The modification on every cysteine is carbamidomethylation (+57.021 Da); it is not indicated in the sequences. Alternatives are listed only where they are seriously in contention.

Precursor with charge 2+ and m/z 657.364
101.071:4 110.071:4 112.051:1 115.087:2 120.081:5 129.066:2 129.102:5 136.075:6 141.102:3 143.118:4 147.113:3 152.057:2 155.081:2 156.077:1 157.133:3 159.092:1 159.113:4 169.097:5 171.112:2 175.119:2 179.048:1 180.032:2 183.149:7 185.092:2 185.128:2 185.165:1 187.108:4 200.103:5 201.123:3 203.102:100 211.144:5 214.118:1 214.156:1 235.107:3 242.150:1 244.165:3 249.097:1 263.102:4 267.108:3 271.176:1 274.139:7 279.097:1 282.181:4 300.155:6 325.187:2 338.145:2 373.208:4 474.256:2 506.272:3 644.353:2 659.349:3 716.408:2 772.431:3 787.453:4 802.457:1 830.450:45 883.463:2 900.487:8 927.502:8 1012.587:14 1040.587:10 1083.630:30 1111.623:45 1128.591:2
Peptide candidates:
1. SVYRPLNPLAPS, 99%
Modifications: none | Elemental formula: C60H96N16O17 | Share of listed intensity explained: 73% | Backbone bonds with an ion: 7 of 11 | Protein's organism: Mus musculus | Neutral mass: 1312.713 Da | Specificity: one end was not made by the enzyme
Ions assigned: imm(Y) = 136.075 | int. LA-CO = 157.133 | a(2) = 159.113 | b(2)-H2O = 169.097 | int. PL-CO = 183.149 | y(2)-H2O = 185.092 | int. LA = 185.128 | b(2) = 187.108 | y(2) = 203.102 | int. PL = 211.144 | y(3) = 274.139 | int. PLA = 282.181 | int. PLN = 325.187 | b(4) = 506.272 | b(6) = 716.408 | a(7) = 802.457 | b(7) = 830.450 | b(8) = 927.502 | a(9) = 1012.587 | b(9) = 1040.587 | a(10) = 1083.630 | b(10) = 1111.623

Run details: The sample was prepared from Mus musculus. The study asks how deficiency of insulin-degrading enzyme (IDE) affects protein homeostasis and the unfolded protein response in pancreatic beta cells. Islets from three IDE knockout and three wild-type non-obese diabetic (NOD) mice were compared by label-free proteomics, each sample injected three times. Digestion protease: trypsin. Analysis was carried out on timsTOF. Charge deconvolution was applied to those fragments whose charge was readable.